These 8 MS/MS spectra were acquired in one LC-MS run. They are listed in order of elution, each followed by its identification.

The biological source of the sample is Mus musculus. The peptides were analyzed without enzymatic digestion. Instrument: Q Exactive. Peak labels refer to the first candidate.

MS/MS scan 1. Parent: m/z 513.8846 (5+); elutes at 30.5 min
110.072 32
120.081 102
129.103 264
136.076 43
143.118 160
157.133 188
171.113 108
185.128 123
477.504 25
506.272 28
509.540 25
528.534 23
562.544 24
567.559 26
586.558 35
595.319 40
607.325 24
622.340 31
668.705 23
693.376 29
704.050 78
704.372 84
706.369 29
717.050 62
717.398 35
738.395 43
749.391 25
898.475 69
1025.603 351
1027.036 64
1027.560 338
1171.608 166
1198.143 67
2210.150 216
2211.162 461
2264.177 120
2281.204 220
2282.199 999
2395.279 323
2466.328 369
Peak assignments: [(622.340, "y10++"), (898.475, "y15++"), (1027.036, "y17++"), (704.050, "y18+++"), (2211.162, "y19"), (2282.199, "y20"), (2395.279, "y21"), (1198.143, "y21++"), (2466.328, "y22"), (171.113, "b2"), (1025.603, "y8-NH3"), (2264.177, "y20-H2O"), (143.118, "a2"), (157.133, "AL-CO internal"), (185.128, "AL internal"), (110.072, "immonium H"), (120.081, "immonium F"), (136.076, "immonium Y")]
Likeliest peptide: VALATGEKGFGYKNSKFHRVIKD [0.90]
Mass error: +0.1 ppm
Protein: Peptidyl-prolyl cis-trans isomerase B (Ppib, P24369)

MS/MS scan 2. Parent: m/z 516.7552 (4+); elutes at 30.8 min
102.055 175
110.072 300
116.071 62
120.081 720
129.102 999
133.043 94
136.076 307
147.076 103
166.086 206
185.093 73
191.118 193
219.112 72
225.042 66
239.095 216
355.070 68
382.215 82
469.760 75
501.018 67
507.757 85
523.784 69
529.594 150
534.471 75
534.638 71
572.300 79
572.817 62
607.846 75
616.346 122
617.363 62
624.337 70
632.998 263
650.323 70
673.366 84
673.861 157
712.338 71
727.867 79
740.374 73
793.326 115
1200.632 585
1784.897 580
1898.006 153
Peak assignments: [(166.086, "y1"), (523.784, "y8++"), (572.300, "y9++"), (1200.632, "y10"), (793.326, "b6"), (120.081, "b2-H2O++"), (185.093, "b3-NH3++"), (650.323, "b12-H2O++"), (102.055, "immonium E"), (110.072, "immonium H"), (133.043, "immonium C(cam)"), (136.076, "immonium Y")]
Likeliest peptide: KQEYDEAGPSIVHRKC[Carbamidomethyl]F [0.90]
Mass error: +1.1 ppm

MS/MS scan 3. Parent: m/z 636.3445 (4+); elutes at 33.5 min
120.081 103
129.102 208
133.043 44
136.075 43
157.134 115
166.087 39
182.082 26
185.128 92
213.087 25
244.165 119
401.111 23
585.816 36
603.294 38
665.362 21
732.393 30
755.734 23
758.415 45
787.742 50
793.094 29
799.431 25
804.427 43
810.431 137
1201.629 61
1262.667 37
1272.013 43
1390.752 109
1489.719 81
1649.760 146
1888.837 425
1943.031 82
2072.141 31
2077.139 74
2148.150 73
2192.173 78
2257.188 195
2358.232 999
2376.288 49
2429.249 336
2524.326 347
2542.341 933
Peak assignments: [(166.087, "y1"), (1390.752, "y11"), (1943.031, "y16"), (2257.188, "y19"), (2358.232, "y20"), (2429.249, "y21"), (810.431, "y21+++"), (185.128, "b2"), (804.427, "b8"), (793.094, "b21+++"), (732.393, "b14-H2O++"), (157.134, "a2"), (2542.341, "precursor"), (120.081, "immonium F"), (136.075, "immonium Y")]
Likeliest peptide: LATGEKGFGYKNSKFHRVIKDF [0.90]
Mass error: -0.1 ppm
Protein: Peptidyl-prolyl cis-trans isomerase B (Ppib, P24369)

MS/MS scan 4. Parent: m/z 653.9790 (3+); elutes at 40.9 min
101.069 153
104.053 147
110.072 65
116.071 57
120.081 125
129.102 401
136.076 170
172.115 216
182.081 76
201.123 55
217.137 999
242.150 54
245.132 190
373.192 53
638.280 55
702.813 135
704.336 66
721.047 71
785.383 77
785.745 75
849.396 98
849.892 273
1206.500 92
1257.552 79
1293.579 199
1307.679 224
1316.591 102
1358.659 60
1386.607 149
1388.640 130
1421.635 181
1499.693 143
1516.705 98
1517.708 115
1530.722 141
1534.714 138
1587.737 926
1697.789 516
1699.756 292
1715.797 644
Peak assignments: [(182.081, "y1"), (1358.659, "y13"), (1530.722, "y15"), (1587.737, "y16"), (1715.797, "y17"), (245.132, "b2"), (373.192, "b3"), (1697.789, "y17-H2O"), (849.396, "y17-H2O++"), (849.892, "y17-NH3++"), (217.137, "a2"), (201.123, "SI internal"), (242.150, "IQ internal"), (104.053, "immonium M"), (120.081, "immonium F"), (136.076, "immonium Y")]
Likeliest peptide: MIQGGDFTRGDGTGGKSIY [0.90]
Mass error: -0.2 ppm
Protein: Peptidyl-prolyl cis-trans isomerase B (Ppib, P24369)

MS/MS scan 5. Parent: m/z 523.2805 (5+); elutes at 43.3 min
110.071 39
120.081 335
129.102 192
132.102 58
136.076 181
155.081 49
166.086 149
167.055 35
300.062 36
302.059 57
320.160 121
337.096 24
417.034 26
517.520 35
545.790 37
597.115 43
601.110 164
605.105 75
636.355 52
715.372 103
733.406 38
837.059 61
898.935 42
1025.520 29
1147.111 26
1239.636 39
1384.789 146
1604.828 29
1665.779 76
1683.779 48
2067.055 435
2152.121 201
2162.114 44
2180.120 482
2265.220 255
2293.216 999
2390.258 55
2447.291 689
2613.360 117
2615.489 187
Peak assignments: [(166.086, "y1"), (320.160, "y3"), (715.372, "b7"), (2067.055, "b19"), (2180.120, "b20"), (2293.216, "b21"), (1147.111, "b21++"), (2390.258, "b22"), (2447.291, "b23"), (1025.520, "b19-NH3++"), (2162.114, "b20-H2O"), (2265.220, "a21"), (155.081, "PG internal"), (110.071, "immonium H"), (120.081, "immonium F"), (136.076, "immonium Y")]
Likeliest peptide: RALSTGEKGFGYKGSSFHRIIPGF [0.90]
Mass error: +0.1 ppm
Protein: Peptidyl-prolyl cis-trans isomerase A (Ppia, P17742)

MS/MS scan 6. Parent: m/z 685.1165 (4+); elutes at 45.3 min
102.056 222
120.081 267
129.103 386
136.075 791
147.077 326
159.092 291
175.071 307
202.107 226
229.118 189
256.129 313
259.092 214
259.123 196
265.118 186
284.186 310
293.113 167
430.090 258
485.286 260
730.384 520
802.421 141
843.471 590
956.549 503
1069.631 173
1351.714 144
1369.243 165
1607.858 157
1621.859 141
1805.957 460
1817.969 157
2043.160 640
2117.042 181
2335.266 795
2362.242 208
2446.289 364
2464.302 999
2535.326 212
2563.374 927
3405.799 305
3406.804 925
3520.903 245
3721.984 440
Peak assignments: [(730.384, "y7"), (843.471, "y8"), (956.549, "y9"), (1069.631, "y10"), (2043.160, "y18"), (2335.266, "y20"), (2464.302, "y21"), (2563.374, "y22"), (175.071, "b2"), (2535.326, "b22"), (2446.289, "y21-H2O"), (256.129, "b3-H2O"), (147.077, "a2"), (229.118, "VE internal"), (265.118, "EY-CO internal"), (293.113, "EY internal"), (102.056, "immonium E"), (120.081, "immonium F"), (136.075, "immonium Y")]
Likeliest peptide: SSVEYEPKEKTFDKILIANRGEIA [0.90]
Mass error: +1.3 ppm
Protein: Propionyl-CoA carboxylase alpha chain, mitochondrial (Pcca, Q91ZA3)

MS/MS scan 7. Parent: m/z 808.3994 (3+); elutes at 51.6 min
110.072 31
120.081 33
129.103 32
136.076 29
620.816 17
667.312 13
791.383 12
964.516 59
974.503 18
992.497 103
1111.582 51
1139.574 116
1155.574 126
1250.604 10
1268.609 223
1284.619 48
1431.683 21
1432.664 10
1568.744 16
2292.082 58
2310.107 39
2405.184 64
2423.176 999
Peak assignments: [(1155.574, "y9"), (1284.619, "y10"), (1431.683, "y11"), (1568.744, "y12"), (992.497, "b9"), (1139.574, "b10"), (1268.609, "b11"), (791.383, "b14++"), (2292.082, "b19"), (974.503, "b9-H2O"), (1250.604, "b11-H2O"), (964.516, "a9"), (1111.582, "a10"), (2423.176, "precursor"), (110.072, "immonium H"), (120.081, "immonium F"), (136.076, "immonium Y")]
Likeliest peptide: [Gln->pyro-Glu]-QRAKVAMSHFEPSEYIRYDL [0.90]
Mass error: +1.0 ppm
Protein: Aconitate hydratase, mitochondrial (Aco2, Q99KI0)

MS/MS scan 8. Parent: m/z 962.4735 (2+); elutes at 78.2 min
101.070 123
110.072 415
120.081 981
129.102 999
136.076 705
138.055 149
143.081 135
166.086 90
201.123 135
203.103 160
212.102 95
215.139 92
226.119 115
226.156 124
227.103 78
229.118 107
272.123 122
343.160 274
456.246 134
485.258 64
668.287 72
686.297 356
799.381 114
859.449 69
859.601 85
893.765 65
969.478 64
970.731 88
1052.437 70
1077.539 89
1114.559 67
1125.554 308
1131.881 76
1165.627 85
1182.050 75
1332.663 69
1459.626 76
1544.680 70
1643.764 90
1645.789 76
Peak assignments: [(166.086, "y1"), (1125.554, "y11"), (143.081, "b2"), (272.123, "b3"), (343.160, "b4"), (456.246, "b5"), (686.297, "b7"), (799.381, "b8"), (668.287, "b7-H2O"), (120.081, "immonium F")]
Likeliest peptide: AAEAIDDIPFGITSNSGVF [0.90]
Mass error: +3.3 ppm
Protein: Protein disulfide-isomerase (P4hb, P09103)